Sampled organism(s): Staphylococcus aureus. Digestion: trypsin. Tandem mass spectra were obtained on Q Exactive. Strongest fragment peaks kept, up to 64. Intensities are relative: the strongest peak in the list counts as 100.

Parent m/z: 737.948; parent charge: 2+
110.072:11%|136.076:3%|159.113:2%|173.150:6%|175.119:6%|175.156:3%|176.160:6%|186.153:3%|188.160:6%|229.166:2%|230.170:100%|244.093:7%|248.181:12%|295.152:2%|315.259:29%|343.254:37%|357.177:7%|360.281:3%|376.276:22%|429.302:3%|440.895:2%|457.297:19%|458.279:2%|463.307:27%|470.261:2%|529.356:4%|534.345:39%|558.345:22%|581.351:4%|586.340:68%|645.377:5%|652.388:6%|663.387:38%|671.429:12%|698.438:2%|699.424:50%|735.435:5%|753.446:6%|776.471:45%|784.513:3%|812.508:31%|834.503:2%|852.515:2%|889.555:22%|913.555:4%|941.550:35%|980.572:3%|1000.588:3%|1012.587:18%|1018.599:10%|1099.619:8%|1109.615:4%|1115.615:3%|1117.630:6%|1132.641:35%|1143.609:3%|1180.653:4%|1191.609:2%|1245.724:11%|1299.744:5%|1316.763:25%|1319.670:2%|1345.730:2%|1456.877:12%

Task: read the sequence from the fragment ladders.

The neutral mass of the precursor (m/z 737.948, 2+) is 1473.881 Da.

y-ion ladder, read starting at the C-terminus, from H2O plus a proton (19.018):
y1 376.276: +357.258 = K(+229.16)
y2 463.307: +87.031 = S
y3 534.345: +71.038 = A
y4 663.387: +129.042 = E
y5 776.471: +113.084 = L/I
y6 889.555: +113.084 = L/I
y7 1018.599: +129.044 = E
y8 1132.641: +114.042 = N
Step from the final y ion to the whole peptide (MH+): 342.25 = L/I with the terminal +229.16

The b ions, taken from the N-terminus, build up from a proton (1.007):
b1 343.254: +342.247 = L/I with the terminal +229.16
b2 457.297: +114.043 = N
b3 586.340: +129.043 = E
b4 699.424: +113.084 = L/I
b5 812.508: +113.084 = L/I
b6 941.550: +129.042 = E
b7 1012.587: +71.037 = A
b8 1099.619: +87.032 = S
Gap from the last b ion to MH+ - H2O: 357.26 = K(+229.16)

[+229.1629]-INEIIEASK[+229.1629] matches; calculated mass 1473.881 Da. The masses do not tell L from I, so that choice is not read from the ladders.

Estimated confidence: almost certain
Identified fragments:
| m/z | ion |
|---|---|
| 230.17 | cleaved tag |
| 586.34 | b3 |
| 699.42 | b4 |
| 776.47 | y5 |
| 534.35 | y3 |
| 663.39 | y4 |
| 343.25 | b1 |
| 941.55 | b6 |
| 1132.64 | y8 |
| 812.51 | b5 |
| 315.26 | a1 |
| 463.31 | y2 |
| 376.28 | y1 |
| 558.35 | a3 |
| 889.56 | y6 |
| 457.30 | b2 |
| 1012.59 | b7 |
| 671.43 | a4 |
| 1018.60 | y7 |
| 1099.62 | b8 |
| 357.18 | int NEI |
| 244.09 | int NE |
| 645.38 | y4-H2O |
| 913.56 | a6 |
| 1115.62 | y8-NH3 |
| 784.51 | a5 |
| 429.30 | a2 |
| 1000.59 | y7-H2O |
| 470.26 | int NEII |